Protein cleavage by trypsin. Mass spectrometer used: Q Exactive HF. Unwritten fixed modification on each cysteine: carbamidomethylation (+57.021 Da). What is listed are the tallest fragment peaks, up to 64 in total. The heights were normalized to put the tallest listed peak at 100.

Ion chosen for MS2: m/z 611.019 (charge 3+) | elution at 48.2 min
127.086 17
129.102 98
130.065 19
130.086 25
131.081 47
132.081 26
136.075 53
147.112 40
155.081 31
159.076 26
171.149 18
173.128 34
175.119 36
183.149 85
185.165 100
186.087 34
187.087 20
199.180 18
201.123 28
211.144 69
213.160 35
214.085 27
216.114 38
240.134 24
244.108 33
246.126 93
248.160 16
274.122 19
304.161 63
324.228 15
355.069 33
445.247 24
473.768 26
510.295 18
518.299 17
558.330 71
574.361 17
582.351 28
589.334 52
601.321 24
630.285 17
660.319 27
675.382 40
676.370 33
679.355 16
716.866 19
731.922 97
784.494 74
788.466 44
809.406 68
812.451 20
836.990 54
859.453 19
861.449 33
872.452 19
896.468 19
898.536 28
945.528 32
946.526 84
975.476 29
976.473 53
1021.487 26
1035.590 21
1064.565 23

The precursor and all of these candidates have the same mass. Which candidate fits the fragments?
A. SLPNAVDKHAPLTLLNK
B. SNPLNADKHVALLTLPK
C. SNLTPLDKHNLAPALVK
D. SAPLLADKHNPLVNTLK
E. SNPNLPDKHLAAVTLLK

D, i.e. SAPLLADKHNPLVNTLK.

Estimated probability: 0.99
Annotation:
  129.102 y1-H2O
  130.086 y1-NH3
  131.081 a2
  147.112 y1
  159.076 b2
  324.228 int(PLL)
  510.295 int(PLLAD)
  518.299 y9++
  558.330 y15+++
  574.361 y5
  582.351 y10++
  675.382 y12++
  731.922 y13++
  784.494 y7
  788.466 y14++
  836.990 y15++
  898.536 y8
  1035.590 y9